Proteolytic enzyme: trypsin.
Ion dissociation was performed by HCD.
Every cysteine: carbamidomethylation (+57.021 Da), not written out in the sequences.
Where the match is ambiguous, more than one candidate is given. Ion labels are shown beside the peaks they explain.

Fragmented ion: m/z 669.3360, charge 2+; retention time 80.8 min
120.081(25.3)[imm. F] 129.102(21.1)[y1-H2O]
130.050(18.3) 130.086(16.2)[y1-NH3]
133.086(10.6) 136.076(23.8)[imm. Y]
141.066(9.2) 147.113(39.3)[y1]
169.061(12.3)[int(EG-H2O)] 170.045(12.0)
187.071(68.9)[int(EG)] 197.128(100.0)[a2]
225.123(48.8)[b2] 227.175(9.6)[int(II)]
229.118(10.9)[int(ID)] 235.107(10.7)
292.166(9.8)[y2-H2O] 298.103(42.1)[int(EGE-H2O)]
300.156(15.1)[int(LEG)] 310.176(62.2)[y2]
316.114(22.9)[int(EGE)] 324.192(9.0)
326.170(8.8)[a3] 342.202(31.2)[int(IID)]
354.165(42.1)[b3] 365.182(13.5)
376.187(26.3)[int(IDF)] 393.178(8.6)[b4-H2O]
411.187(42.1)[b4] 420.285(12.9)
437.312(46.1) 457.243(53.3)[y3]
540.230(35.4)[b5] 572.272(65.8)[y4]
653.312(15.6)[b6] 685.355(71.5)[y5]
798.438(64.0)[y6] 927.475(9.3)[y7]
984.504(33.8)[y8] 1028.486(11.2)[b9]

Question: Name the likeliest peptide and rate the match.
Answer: (-17.03)-QLEGEIIDFYK (confidence 99%)

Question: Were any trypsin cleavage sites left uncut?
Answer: The peptide contains none.

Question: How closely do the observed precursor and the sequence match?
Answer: That is an error of +1.8 ppm, since the calculated m/z is 669.3348.

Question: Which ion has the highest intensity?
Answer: That's a2 at m/z 197.128, in other words the first 2 residues (QL), charge 1+, minus CO.